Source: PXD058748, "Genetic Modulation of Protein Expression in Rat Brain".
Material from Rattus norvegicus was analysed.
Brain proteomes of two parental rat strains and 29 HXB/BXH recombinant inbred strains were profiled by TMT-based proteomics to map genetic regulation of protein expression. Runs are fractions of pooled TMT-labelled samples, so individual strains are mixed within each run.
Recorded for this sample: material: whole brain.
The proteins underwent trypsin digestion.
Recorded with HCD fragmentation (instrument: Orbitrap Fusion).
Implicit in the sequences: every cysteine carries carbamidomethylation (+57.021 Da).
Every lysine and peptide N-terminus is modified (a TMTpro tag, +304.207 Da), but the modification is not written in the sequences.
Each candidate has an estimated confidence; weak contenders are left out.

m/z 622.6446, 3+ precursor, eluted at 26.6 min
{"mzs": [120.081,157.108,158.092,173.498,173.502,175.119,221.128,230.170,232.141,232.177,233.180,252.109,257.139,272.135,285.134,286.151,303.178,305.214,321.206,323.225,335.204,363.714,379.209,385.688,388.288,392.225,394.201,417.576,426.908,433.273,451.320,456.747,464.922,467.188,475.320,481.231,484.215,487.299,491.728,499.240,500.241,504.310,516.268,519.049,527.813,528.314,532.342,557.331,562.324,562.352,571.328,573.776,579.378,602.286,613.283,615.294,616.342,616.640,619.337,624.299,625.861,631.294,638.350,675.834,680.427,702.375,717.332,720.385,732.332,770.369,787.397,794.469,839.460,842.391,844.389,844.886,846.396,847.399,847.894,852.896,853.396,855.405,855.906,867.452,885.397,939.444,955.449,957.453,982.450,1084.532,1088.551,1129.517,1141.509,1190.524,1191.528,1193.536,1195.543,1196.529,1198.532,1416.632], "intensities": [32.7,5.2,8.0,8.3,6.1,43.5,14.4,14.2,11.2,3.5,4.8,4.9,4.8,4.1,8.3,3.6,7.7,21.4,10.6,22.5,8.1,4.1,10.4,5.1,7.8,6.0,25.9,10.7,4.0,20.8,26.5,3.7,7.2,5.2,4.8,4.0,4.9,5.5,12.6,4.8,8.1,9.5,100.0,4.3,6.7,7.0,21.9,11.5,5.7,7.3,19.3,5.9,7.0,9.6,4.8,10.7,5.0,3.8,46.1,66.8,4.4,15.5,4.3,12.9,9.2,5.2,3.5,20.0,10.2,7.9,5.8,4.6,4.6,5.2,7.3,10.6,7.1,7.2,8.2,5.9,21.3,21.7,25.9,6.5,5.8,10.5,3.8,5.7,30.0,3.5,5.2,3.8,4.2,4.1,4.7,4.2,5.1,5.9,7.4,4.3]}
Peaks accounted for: 516.27 -> y4, 624.30 -> y10^2+, 619.34 -> b3, 175.12 -> y1, 120.08 -> Imm-F, 982.45 -> y8-NH3, 394.20 -> y6^2+, 305.21 -> whole tag, 433.27 -> b1, 720.39 -> b4, 631.29 -> y5, 675.83 -> b9^2+, 491.73 -> y8-NH3^2+, 232.14 -> y2, 615.29 -> y10-H2O^2+, 379.21 -> y3, 504.31 -> b2, 285.13 -> internal-HF, 500.24 -> y8^2+, 158.09 -> y1-NH3, 770.37 -> y6-NH3, 867.45 -> b5, 573.78 -> y9^2+, 885.40 -> y7-NH3, 787.40 -> y6, 157.11 -> y1-H2O, 702.38 -> b4-H2O, 385.69 -> y6-NH3^2+, 484.22 -> internal-PDRD, 499.24 -> y4-NH3, 257.14 -> internal-HF-CO, 613.28 -> y5-H2O, 839.46 -> a5, 1416.63 -> y12-NH3, 272.14 -> internal-DR, 1129.52 -> y9-NH3, 616.64 -> p-H2O^3+, 717.33 -> y12^2+
Possible sequences:
  QADTFPDRDHFGR: 99%
Modified residues: only the fixed ones
Chemical formula: C75[13C]7H121N23[15N]2O25
Precursor mass error: -1.1 ppm
Backbone bonds with an ion: 11 of 12
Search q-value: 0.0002
Measured neutral mass: 1864.912 Da
Order taken from the database: P6-D7